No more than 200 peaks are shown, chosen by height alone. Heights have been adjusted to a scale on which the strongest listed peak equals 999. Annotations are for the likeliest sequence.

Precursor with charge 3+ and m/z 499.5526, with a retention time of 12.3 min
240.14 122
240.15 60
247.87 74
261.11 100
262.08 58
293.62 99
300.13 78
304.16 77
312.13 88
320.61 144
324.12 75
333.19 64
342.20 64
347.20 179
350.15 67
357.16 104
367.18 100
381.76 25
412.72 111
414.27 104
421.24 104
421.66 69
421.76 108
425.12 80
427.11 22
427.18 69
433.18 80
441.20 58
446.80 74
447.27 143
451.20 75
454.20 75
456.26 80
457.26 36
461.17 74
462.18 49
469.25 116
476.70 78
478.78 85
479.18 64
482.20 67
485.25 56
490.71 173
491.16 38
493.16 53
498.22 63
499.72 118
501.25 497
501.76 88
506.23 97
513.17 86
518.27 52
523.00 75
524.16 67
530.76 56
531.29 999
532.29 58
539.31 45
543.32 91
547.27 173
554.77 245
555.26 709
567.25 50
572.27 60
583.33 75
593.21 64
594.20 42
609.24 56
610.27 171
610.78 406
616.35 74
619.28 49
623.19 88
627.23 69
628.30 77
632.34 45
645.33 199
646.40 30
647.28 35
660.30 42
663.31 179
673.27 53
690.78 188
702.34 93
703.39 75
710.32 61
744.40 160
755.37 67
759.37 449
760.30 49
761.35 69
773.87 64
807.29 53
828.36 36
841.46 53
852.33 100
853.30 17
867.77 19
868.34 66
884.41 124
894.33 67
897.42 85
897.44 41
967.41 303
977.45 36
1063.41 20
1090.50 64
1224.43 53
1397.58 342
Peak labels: y(3) 347.20 | y(9)(2+) 506.23 | y(5) 547.27 | y(11)-18(2+) 610.27 | y(11)(2+) 619.28 | y(12)-17(2+) 690.78 | y(7) 759.37 | y(10)-18 1090.50 | y(12) 1397.58
Sequences that fit: {"VC(cam)EPDHPDAETAR": "90%"}
Modified residues: carbamidomethylation on C2
Formula: C60H93N19O24S
Monoisotopic mass: 1495.6362 Da
Mass error: -0.1 ppm
Explained intensity: 14%
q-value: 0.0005
Protein match: Ribosomal large subunit pseudouridine synthase C (CCNA_01343, A0A0H3C7P0)
Residues: 150-162
Residues the ladder does not order: E3-P4, D5-H6, P7-D8, A9-E10, T11-R13

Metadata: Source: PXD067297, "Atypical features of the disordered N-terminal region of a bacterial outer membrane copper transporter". The sample under study is from Caulobacter vibrioides NA1000. Sample conditions: strain: NA1000; medium: PYE. Enzyme: trypsin. Measured on timsTOF Pro.